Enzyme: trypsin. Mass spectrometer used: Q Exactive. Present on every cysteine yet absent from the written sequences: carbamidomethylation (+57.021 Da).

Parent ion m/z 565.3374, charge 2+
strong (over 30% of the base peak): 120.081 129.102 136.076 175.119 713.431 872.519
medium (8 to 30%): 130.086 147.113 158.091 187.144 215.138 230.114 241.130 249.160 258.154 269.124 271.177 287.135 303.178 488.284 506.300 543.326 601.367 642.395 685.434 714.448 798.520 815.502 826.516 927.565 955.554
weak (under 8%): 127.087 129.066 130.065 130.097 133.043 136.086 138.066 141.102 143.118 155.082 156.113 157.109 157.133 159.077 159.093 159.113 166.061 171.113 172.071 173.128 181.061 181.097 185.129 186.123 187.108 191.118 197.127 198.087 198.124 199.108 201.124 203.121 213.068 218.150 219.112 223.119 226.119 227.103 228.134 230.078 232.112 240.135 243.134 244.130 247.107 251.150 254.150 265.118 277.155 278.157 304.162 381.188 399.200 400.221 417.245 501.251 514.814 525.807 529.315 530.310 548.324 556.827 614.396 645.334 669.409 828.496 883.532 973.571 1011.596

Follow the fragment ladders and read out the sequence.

Precursor m/z 565.3374 at 2+ works out to 1128.660 Da neutral mass.

y ions in order from the C-terminus, measured from water plus a proton (19.018):
y1 175.119: +156.101 = R
y2 304.162: +129.043 = E
y3 417.245: +113.083 = L/I
y4 488.284: +71.039 = A
y5 601.367: +113.083 = L/I
y6 714.448: +113.081 = L/I
y7 815.502: +101.054 = T
y8 872.519: +57.017 = G
From the final y ion to the full peptide (MH+): 257.15 = perhaps E + K, or R + T (order unknown)

Start at 1.007 (a proton) and follow the b series from the N-terminus:
b2 258.154: +257.147 = perhaps E + K, or R + T (order unknown)
b? 529.315: +271.161 = an open gap
b? 642.395: +113.080 = L/I
b? 713.431: +71.036 = A
b? 826.516: +113.085 = L/I
b? 955.554: +129.038 = E
What remains between the final b ion and the whole peptide (MH+, less water)? 156.10 = R

These singly charged ions give only part of the sequence: [257.147]GTLLALER. L is written for L/I.

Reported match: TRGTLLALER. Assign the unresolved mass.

- TR: calculated 257.149, observed 257.147
Total: 1128.662 Da calculated, 1128.660 Da from the precursor.

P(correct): 99%
Explained peaks: 157.11 is y1-H2O+ | 158.09 is y1-NH3+ | 175.12 is y1+ | 241.13 is b2-NH3+ | 258.15 is b2+ | 287.14 is y2-NH3+ | 304.16 is y2+ | 399.20 is b4-NH3+ | 400.22 is y3-NH3+ | 417.25 is y3+ | 488.28 is y4+ | 506.30 is y9-NH3++ | 514.81 is y9++ | 529.32 is b5+ | 556.83 is p-NH3++ | 601.37 is y5+ | 614.40 is a6+ | 642.40 is b6+ | 685.43 is a7+ | 713.43 is b7+ | 714.45 is y6+ | 798.52 is a8+ | 815.50 is y7+ | 826.52 is b8+ | 872.52 is y8+ | 927.57 is a9+ | 955.55 is b9+ | 1011.60 is y9-NH3+